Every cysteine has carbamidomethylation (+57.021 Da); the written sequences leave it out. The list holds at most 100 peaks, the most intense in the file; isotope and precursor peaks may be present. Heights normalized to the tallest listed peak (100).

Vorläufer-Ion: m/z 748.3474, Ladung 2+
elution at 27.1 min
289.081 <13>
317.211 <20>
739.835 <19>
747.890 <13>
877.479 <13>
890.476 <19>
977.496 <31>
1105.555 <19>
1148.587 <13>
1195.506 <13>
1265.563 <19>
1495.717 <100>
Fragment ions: 890.476: y8; 977.496: y9; 1105.555: y10; 739.835: p-NH3^2
Rank 1: TECQSCSVNIAVK
Chance of being right: 90%
Alternative assignments: -
Modified residues: only the fixed ones
Formula: C59H102N18O23S2
Theoretical neutral mass: 1494.6807 Da
Error: -0.3 ppm
Backbone bonds with an ion: 3 of 12
Protein's organism: Mus musculus
Order taken from the database: T1-C3, C6-K13

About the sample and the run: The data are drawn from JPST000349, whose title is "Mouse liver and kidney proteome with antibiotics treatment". Organism(s): Mus musculus. Liver and kidney membrane fractions (crude and plasma membrane), digested and analysed on a TripleTOF 5600 in information-dependent acquisition mode. Protein digestion was performed with trypsin. MS/MS acquired on TripleTOF 5600.